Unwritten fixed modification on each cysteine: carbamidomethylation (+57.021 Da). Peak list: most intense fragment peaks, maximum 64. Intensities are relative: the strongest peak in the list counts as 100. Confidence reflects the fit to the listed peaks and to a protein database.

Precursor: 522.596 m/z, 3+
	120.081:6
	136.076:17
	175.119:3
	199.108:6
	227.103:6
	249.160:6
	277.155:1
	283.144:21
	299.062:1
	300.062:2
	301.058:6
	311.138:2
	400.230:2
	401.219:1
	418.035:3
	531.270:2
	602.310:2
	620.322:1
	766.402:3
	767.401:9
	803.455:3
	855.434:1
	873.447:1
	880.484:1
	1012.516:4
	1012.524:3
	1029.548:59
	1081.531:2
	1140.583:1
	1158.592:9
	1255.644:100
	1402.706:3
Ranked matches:
* FYPEPEVFRPER	fair, 75%
* YFPEPEVFRPER	speculative, 15%
The evidence is split between these peptides.
Fragment ions, taking the likeliest candidate:
120.081: imm(F)
136.076: imm(Y)
175.119: y_1
199.108: int. PE-CO
227.103: int. PE
283.144: a_2
311.138: b_2
401.219: y_3
803.455: y_6
1012.524: y_8-NH3
1029.548: y_8
1140.583: y_9-H2O
1158.592: y_9
1255.644: y_10

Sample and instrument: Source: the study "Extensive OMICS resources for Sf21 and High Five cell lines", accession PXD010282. Species in the dataset: Spodoptera frugiperda and Trichoplusia ni. Sample conditions: strain: High Five; material: cells; extract: tryptic peptides, high pH reversed-phase prefractionated; method: MaxQuant Andromeda peak list, HCD FTMS. Enzyme used for proteolysis: trypsin. Note that fragments of known charge are reported as if singly charged.